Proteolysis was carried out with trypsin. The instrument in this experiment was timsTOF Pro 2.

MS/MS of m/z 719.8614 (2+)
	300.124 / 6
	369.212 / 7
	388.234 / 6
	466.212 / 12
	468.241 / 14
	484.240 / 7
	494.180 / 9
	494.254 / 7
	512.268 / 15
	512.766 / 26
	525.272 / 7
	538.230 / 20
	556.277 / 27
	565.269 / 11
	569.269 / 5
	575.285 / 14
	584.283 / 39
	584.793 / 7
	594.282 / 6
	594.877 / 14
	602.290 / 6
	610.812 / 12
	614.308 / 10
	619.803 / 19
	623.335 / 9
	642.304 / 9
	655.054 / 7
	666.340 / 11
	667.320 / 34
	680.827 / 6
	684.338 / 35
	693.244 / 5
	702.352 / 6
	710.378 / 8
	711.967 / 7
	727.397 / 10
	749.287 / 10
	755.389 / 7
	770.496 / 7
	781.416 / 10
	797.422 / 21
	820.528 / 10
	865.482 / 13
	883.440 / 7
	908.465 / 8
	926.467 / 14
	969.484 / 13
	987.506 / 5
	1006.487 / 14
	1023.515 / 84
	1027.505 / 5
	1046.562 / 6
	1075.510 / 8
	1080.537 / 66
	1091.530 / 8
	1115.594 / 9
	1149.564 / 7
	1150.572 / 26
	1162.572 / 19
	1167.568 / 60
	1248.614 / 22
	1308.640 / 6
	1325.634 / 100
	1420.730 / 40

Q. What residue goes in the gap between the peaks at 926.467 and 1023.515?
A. Observed difference: 97.048. Matching residue: proline (P). Residue mass: 97.053.

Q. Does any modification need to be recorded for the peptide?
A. No, nothing to report.

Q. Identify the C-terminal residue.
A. Lysine (K).

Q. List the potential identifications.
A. ISASGPELQGAGHSK (0.99)

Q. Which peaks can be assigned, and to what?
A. 468.24 internal PELQ, 556.28 y6, 575.29 y12-H2O 2+, 584.28 y12 2+, 614.31 a7, 619.80 y13 2+, 642.30 b7, 684.34 y7, 727.40 a8, 755.39 b8, 797.42 y8, 883.44 b9, 926.47 y9, 1006.49 y10-NH3, 1023.52 y10, 1080.54 y11, 1149.56 y12-H2O, 1167.57 y12, 1325.63 y14

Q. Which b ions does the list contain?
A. b7, b8 and b9.

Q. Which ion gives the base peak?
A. m/z 1325.634 is y14: the last 14 residues (SASGPELQGAGHSK), charge 1+.

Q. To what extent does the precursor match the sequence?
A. Expected m/z 719.8679; deviation -9.0 ppm.

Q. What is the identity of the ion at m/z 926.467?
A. The peak at m/z 926.467 is y9: the last 9 residues (ELQGAGHSK), charge 1+.